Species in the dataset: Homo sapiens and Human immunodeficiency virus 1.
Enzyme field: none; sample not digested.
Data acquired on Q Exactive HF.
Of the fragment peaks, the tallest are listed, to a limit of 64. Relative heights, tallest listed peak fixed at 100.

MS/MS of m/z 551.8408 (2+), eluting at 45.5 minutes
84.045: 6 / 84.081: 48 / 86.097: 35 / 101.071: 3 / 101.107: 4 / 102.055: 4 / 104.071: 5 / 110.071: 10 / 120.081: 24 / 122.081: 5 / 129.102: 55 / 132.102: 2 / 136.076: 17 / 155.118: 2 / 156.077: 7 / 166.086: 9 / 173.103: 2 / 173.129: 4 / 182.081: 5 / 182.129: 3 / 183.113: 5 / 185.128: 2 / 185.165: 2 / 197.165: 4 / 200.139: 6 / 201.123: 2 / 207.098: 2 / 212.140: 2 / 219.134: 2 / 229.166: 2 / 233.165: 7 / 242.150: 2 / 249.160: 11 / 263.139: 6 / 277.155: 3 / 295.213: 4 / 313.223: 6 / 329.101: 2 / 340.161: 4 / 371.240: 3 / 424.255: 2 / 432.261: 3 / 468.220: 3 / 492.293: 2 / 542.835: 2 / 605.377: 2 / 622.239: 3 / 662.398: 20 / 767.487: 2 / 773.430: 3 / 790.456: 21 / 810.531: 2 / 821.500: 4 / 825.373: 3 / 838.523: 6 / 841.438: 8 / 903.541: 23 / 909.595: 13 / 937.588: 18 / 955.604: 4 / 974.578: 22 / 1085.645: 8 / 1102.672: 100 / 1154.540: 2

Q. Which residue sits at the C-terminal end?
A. F, that is, phenylalanine.

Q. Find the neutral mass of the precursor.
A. Mass (neutral) 1101.667 Da, computed as (m/z − 1.00728) × 2.

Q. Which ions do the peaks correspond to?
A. [(166.086, "y1"), (492.293, "y4"), (605.377, "y5"), (662.398, "y6"), (790.456, "y7"), (903.541, "y8"), (974.578, "y9"), (200.139, "b2"), (313.223, "b3"), (767.487, "b7"), (838.523, "b8"), (937.588, "b9"), (773.430, "y7-NH3"), (182.129, "b2-H2O"), (183.113, "b2-NH3"), (295.213, "b3-H2O"), (424.255, "b4-NH3"), (821.500, "b8-NH3"), (101.107, "a1"), (810.531, "a8"), (909.595, "a9"), (542.835, "precursor-H2O(2+)"), (1102.672, "precursor"), (84.045, "Q-NH3 immonium"), (84.081, "K-NH3 immonium"), (86.097, "L/I immonium"), (101.071, "Q immonium"), (120.081, "F immonium")]

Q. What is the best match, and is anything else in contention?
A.
  KAIQGLRAVF | firm